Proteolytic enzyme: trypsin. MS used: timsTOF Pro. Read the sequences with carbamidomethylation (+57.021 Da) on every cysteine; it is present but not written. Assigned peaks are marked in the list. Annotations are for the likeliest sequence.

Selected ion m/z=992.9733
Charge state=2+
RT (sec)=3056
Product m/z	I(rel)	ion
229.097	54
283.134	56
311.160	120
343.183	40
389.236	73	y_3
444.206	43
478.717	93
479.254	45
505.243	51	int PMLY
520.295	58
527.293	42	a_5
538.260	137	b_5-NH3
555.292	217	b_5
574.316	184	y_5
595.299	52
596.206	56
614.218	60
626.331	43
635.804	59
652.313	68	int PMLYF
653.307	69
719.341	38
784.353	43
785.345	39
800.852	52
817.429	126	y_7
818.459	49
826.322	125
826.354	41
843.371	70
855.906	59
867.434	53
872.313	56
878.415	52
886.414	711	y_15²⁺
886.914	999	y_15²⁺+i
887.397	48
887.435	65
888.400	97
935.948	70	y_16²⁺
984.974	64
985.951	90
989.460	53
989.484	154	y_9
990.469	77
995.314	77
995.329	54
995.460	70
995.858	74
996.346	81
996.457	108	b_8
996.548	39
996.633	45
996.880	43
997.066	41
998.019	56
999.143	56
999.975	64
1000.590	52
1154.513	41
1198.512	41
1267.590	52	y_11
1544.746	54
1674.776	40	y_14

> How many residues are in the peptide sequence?
17 residues long.

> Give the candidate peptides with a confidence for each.
NVPMLYFMGDKDGQLEK - high

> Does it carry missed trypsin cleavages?
The number of missed sites is 1: after K11.

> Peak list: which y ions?
y3, y5, y7, y9, y11, y14, y15 and y16.

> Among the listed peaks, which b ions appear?
b5 and b8.

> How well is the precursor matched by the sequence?
Error in ppm: -5.7 (calculated m/z 992.9790).